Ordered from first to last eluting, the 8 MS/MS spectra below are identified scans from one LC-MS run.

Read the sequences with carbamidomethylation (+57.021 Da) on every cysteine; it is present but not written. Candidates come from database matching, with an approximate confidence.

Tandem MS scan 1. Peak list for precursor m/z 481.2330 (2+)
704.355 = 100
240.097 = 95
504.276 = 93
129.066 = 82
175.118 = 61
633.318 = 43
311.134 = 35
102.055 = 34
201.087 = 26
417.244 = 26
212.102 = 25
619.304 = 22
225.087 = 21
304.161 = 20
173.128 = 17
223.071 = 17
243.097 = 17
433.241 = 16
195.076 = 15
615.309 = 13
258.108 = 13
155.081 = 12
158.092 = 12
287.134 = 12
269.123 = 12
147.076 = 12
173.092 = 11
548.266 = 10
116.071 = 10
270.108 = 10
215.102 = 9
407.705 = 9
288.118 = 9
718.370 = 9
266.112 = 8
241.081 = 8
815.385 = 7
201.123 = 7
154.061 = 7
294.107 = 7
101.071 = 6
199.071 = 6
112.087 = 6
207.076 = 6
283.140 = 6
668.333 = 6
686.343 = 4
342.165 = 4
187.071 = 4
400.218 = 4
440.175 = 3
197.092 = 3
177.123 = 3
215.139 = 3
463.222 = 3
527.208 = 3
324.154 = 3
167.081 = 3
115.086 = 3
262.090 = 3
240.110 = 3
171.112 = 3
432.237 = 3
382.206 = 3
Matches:
- EQAESLER (99%)
Modifications: none
Monoisotopic mass: 960.4512 Da
Mass error: +0.2 ppm
Peak labels:
mz,ion
175.118,y1 +R
304.161,y2 +E
417.244,y3 +L
504.276,y4 +S
633.318,y5 +E
704.355,y6 +A
258.108,b2 +EQ
158.092,y1-NH3
287.134,y2-NH3
400.218,y3-NH3
615.309,y5-H2O
686.343,y6-H2O
815.385,y7-NH3
407.705,y7-H2O(2+)
240.097,b2-H2O
241.081,b2-NH3
311.134,b3-H2O
440.175,b4-H2O
527.208,b5-H2O
102.055,a1
173.092,internal AE-CO
173.128,internal SL-CO
201.087,internal AE
201.123,internal SL
270.108,internal AES-H2O
288.118,internal AES
101.071,immonium Q
112.087,immonium R-NH3

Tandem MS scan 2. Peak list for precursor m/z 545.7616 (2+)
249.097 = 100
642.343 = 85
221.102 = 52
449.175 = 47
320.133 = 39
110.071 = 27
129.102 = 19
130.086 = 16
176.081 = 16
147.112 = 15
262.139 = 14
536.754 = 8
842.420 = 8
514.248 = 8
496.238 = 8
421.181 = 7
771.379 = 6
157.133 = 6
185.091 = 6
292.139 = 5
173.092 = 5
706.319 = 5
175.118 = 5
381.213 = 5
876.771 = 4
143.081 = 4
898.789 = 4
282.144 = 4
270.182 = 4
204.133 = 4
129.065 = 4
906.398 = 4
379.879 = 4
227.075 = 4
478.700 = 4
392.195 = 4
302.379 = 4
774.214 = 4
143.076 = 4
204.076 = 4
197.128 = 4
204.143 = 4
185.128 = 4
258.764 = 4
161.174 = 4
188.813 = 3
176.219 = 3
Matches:
- (-17.03)-QHAEPPSVDK (99%)
Modifications: cyclisation to pyroglutamate on the N-terminus
Monoisotopic mass: 1089.5091 Da
Mass error: -0.4 ppm
Peak labels:
mz,ion
147.112,y1 +K
262.139,y2 +D
642.343,y6
771.379,y7 +E
842.420,y8 +A
249.097,b2 +(-17.03)-QH
320.133,b3 +A
449.175,b4 +E
129.102,y1-H2O
130.086,y1-NH3
221.102,a2
292.139,a3
421.181,a4
536.754,prec-H2O(2+)
185.091,internal PS
282.144,internal PPS
381.213,internal PPSV
496.238,internal PPSVD
110.071,immonium H

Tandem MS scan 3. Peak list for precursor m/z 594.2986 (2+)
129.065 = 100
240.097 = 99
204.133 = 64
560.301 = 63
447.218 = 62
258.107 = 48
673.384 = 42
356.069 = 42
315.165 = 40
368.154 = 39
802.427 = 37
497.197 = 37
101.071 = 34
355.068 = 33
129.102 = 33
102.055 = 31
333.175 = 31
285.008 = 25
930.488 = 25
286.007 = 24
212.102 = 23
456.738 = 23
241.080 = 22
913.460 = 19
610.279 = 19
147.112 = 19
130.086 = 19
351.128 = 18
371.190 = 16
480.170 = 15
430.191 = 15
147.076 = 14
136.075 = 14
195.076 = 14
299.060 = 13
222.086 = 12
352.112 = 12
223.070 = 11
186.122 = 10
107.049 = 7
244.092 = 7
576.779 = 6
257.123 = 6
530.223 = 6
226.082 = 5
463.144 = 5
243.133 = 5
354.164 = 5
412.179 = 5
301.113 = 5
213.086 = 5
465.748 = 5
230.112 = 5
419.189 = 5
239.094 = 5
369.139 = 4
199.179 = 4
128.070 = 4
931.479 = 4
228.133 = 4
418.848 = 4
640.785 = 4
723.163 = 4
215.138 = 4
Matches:
- EQQELLNEGK (99%)
Modifications: none
Monoisotopic mass: 1186.5830 Da
Mass error: -0.3 ppm
Peak labels:
mz,ion
147.112,y1 +K
204.133,y2 +G
333.175,y3 +E
447.218,y4 +N
560.301,y5 +L
673.384,y6 +L
802.427,y7 +E
930.488,y8 +Q
465.748,y8(2+)
258.107,b2 +EQ
129.102,y1-H2O
130.086,y1-NH3
186.122,y2-H2O
315.165,y3-H2O
430.191,y4-NH3
913.460,y8-NH3
456.738,y8-H2O(2+)
240.097,b2-H2O
241.080,b2-NH3
368.154,b3-H2O
369.139,b3-NH3
497.197,b4-H2O
610.279,b5-H2O
102.055,a1
230.112,a2
215.138,internal EL-CO
226.082,internal NE-H2O
228.133,internal LN
243.133,internal EL
244.092,internal NE
257.123,internal QQ
301.113,internal NEG
371.190,internal QEL
101.071,immonium Q

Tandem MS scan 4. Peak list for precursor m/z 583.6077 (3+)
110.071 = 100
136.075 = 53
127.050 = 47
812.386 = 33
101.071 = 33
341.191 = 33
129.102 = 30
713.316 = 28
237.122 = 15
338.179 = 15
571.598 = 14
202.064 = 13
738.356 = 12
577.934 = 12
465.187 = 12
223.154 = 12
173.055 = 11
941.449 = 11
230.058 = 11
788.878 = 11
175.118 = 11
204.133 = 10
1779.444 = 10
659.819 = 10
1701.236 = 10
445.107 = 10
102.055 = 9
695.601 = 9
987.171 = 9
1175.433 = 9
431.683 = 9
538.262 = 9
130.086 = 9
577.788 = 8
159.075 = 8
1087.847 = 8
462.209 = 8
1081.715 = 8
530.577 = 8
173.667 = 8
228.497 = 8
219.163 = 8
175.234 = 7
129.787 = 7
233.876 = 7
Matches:
- GDTGTYTIQVENEHGK (90%)
Modifications: none
Monoisotopic mass: 1747.8013 Da
Mass error: -0.0 ppm
Peak labels:
mz,ion
204.133,y2 +GK
341.191,y3 +H
713.316,y6 +ENE
812.386,y7 +V
577.788,y10(2+) +TIQ
738.356,y13(2+) +GTY
788.878,y14(2+) +T
173.055,b2 +GD
129.102,y1-H2O
130.086,y1-NH3
462.209,y8-NH3(2+)
577.934,prec-NH3(3+)
159.075,internal TG
101.071,immonium Q
102.055,immonium E
110.071,immonium H
136.075,immonium Y

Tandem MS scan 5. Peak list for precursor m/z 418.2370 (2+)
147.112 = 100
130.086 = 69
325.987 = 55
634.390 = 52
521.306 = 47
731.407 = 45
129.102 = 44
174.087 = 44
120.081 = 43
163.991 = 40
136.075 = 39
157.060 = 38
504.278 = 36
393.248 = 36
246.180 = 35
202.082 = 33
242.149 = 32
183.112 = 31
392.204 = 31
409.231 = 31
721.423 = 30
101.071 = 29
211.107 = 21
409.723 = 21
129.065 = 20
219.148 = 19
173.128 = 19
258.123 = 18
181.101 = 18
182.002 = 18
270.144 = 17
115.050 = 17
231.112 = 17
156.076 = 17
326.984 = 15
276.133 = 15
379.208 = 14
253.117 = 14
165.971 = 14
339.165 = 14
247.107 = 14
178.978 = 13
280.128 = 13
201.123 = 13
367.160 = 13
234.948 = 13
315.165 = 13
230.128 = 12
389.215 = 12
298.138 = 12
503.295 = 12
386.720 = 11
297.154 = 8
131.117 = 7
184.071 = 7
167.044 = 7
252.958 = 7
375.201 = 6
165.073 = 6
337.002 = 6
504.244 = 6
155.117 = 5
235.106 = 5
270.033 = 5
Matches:
- NSLQFVK (99%)
Modifications: none
Monoisotopic mass: 834.4600 Da
Mass error: -0.6 ppm
Peak labels:
mz,ion
147.112,y1 +K
246.180,y2 +V
393.248,y3 +F
521.306,y4 +Q
634.390,y5 +L
721.423,y6 +S
202.082,b2 +NS
315.165,b3 +L
129.102,y1-H2O
130.086,y1-NH3
503.295,y4-H2O
504.278,y4-NH3
184.071,b2-H2O
297.154,b3-H2O
298.138,b3-NH3
174.087,a2
409.231,prec-H2O(2+)
409.723,prec-NH3(2+)
173.128,internal SL-CO
183.112,internal SL-H2O
201.123,internal SL
242.149,internal LQ
276.133,internal QF
375.201,internal QFV
389.215,internal LQF
101.071,immonium Q
120.081,immonium F

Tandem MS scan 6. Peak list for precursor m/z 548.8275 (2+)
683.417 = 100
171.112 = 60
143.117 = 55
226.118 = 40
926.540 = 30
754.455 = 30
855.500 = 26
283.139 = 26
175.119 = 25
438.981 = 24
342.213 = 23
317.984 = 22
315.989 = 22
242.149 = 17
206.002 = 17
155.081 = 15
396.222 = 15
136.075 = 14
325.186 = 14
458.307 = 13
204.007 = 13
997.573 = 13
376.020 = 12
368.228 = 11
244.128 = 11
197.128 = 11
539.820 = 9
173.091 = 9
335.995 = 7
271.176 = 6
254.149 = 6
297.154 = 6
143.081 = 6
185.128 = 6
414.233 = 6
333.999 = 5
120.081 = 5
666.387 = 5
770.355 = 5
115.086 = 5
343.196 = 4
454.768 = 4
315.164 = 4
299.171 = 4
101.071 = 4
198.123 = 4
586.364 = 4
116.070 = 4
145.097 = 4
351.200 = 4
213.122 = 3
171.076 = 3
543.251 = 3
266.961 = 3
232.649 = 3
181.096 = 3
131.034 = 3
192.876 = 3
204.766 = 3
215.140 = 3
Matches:
- VAATAPQGILR (99%)
Modifications: none
Monoisotopic mass: 1095.6400 Da
Mass error: +0.4 ppm
Peak labels:
mz,ion
175.119,y1 +R
458.307,y4 +GIL
586.364,y5 +Q
683.417,y6 +P
342.213,y6(2+)
754.455,y7 +A
855.500,y8 +T
926.540,y9 +A
997.573,y10 +A
171.112,b2 +VA
242.149,b3 +A
343.196,b4 +T
414.233,b5 +A
271.176,y2-NH3
666.387,y6-NH3
454.768,y9-H2O(2+)
325.186,b4-H2O
396.222,b5-H2O
143.117,a2
539.820,prec-H2O(2+)
115.086,internal AA-CO
143.081,internal AA
145.097,internal AT-CO
155.081,internal AT-H2O
173.091,internal AT
198.123,internal PQ-CO
226.118,internal PQ
244.128,internal AAT
283.139,internal PQG
297.154,internal APQ
299.171,internal QGI
315.164,internal AATA
101.071,immonium Q

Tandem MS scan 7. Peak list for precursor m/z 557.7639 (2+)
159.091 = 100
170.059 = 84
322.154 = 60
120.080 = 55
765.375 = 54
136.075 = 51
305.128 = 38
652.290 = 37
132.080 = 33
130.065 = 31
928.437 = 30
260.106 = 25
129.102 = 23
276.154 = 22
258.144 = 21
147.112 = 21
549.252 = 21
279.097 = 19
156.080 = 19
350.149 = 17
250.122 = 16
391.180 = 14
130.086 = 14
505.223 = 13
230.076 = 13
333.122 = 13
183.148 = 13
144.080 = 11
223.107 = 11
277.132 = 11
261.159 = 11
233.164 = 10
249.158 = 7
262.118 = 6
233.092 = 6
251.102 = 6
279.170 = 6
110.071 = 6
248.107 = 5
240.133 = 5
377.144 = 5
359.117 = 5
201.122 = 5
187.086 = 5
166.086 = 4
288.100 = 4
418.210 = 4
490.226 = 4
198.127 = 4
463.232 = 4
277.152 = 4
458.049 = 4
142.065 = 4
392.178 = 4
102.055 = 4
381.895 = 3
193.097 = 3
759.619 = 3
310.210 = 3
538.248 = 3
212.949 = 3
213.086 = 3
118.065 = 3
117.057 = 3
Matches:
- WYLFNDEK (99%)
Modifications: none
Monoisotopic mass: 1113.5131 Da
Mass error: +0.1 ppm
Peak labels:
mz,ion
147.112,y1 +K
276.154,y2 +E
391.180,y3 +D
505.223,y4 +N
652.290,y5 +F
765.375,y6 +L
928.437,y7 +Y
350.149,b2 +WY
463.232,b3 +L
129.102,y1-H2O
130.086,y1-NH3
258.144,y2-H2O
322.154,a2
549.252,prec-NH3(2+)
230.076,internal ND
233.164,internal LF-CO
249.158,internal YL-CO
261.159,internal LF
262.118,internal FN
277.152,internal YL
359.117,internal NDE
377.144,internal FND
490.226,internal LFND
102.055,immonium E
120.080,immonium F
136.075,immonium Y
159.091,immonium W

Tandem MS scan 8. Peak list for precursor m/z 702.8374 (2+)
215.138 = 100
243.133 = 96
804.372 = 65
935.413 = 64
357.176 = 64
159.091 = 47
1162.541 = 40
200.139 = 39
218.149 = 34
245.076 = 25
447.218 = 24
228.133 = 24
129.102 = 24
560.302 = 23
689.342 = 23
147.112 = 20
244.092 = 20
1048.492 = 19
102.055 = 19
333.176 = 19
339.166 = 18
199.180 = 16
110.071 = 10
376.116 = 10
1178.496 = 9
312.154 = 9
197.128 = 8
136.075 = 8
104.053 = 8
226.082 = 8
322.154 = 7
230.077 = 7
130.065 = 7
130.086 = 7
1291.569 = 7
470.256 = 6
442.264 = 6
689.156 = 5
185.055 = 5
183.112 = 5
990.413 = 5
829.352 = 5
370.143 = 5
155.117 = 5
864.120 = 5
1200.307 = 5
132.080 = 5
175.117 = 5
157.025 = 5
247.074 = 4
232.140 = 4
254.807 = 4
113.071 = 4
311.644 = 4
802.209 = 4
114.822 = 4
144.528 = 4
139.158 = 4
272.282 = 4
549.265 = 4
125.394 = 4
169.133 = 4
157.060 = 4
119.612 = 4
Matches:
- IENLMDELNDAK (99%)
Modifications: none
Monoisotopic mass: 1403.6602 Da
Mass error: +0.0 ppm
Peak labels:
mz,ion
147.112,y1 +K
218.149,y2 +A
333.176,y3 +D
447.218,y4 +N
560.302,y5 +L
689.342,y6 +E
804.372,y7 +D
935.413,y8 +M
1048.492,y9 +L
1162.541,y10 +N
1291.569,y11 +E
243.133,b2 +IE
357.176,b3 +N
470.256,b4 +L
129.102,y1-H2O
130.086,y1-NH3
200.139,y2-H2O
339.166,b3-H2O
215.138,a2
442.264,a4
226.082,internal EN-H2O
228.133,internal NL
230.077,internal ND
244.092,internal EN
245.076,internal DE
247.074,internal MD
376.116,internal MDE
102.055,immonium E
104.053,immonium M

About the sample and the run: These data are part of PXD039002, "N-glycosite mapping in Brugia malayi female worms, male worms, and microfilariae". The sample material stems from Brugia malayi. Conditions of this sample: material: whole worms; time: adult female; treatment: PNGase F deglycosylation in 18O water; extract: total tryptic peptides (no enrichment). Proteolysis: trypsin. The instrument was Q Exactive, and the fragmentation method was HCD.